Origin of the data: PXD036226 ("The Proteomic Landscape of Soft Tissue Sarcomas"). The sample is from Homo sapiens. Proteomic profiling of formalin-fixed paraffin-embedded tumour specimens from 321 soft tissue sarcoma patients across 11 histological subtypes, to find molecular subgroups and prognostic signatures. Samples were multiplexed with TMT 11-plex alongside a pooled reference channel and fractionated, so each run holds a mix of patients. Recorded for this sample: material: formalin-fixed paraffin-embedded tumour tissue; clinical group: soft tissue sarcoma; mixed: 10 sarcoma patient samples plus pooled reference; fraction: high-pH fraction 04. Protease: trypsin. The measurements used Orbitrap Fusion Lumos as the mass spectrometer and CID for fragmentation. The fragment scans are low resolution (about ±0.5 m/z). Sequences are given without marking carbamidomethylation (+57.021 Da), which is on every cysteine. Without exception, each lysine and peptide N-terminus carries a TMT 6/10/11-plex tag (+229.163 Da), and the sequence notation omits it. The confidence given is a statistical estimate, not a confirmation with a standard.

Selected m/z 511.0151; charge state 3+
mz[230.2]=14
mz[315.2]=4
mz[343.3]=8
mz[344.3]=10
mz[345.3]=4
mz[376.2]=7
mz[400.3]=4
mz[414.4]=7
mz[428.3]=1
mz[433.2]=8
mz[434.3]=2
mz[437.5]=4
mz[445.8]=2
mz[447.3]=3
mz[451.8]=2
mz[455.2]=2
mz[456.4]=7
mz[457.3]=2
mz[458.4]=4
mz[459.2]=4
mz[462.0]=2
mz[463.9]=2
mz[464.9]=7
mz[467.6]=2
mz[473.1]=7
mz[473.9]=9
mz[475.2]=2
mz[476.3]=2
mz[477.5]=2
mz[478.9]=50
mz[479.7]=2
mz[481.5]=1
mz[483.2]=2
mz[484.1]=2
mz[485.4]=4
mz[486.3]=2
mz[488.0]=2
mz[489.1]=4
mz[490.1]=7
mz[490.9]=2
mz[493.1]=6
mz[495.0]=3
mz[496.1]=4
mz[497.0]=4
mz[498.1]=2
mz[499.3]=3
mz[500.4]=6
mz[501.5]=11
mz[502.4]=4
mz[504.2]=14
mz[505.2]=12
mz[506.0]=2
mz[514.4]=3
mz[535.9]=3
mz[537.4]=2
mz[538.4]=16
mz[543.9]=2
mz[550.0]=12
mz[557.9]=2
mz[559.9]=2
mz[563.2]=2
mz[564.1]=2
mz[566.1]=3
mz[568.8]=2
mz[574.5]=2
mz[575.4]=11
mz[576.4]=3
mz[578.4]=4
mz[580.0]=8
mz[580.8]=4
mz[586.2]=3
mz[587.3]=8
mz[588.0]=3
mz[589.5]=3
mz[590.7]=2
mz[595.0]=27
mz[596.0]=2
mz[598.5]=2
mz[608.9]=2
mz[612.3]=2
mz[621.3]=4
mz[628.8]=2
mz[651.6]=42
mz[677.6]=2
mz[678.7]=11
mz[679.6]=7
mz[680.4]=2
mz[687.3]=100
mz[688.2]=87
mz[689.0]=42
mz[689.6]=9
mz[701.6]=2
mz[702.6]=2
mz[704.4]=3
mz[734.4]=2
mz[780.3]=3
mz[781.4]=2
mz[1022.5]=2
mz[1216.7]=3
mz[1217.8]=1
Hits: {"LIKE(me)AAGK": 0.90}
Calculated mass: 1530.0113 Da; Precursor error: +7.9 ppm; Explained intensity: 24%; Cleavages seen: 6 of 7; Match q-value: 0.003; Species: Homo sapiens; Residues the ladder does not order: K3-E4
Fragment assignments: y1 = 376.2, y2 = 433.2, y3 = 504.2, y4 = 575.4, y6²⁺ = 538.4, y7²⁺ = 595.0, b1 = 343.3, b2 = 456.4, b4²⁺ = 478.9, b5²⁺ = 514.4, b6²⁺ = 550.0, b7²⁺ = 578.4, a1 = 315.2, y2 iso1 = 434.3, b2 iso1 = 457.3, y4 iso1 = 576.4